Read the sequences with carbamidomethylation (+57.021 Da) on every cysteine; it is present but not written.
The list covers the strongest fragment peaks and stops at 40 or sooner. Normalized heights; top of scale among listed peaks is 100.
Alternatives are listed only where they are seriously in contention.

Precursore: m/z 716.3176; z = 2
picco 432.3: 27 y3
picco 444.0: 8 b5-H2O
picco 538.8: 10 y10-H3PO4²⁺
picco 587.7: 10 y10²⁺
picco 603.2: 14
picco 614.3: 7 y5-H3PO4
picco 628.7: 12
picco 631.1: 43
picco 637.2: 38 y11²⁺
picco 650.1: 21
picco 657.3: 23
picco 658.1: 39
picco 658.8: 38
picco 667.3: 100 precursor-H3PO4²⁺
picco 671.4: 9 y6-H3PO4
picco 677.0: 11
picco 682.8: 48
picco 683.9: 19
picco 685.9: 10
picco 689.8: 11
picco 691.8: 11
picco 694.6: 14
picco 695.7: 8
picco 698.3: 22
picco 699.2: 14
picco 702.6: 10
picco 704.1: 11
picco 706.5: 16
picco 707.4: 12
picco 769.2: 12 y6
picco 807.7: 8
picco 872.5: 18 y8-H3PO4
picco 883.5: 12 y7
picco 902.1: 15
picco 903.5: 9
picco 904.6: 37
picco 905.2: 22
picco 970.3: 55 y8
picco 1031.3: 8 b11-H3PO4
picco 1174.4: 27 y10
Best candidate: SAVGFSNGS(+79.97)LEQR
Chance of being right: 95%
Mods: phosphorylation on S9
Formula: C56H91N18O24P
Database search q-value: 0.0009
Species: Mus musculus
Measured neutral mass: 1430.621 Da
Order not shown by the fragments: S1-A2, G4-F5, G8-L10, E11-R13

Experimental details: The analysed material came from Mus musculus. Recorded for this sample: material: secondary neurospheres (neural stem cells). The proteins were cleaved with trypsin. Recorded on LTQ Orbitrap. MS2 resolution: low (0.5 m/z tolerance).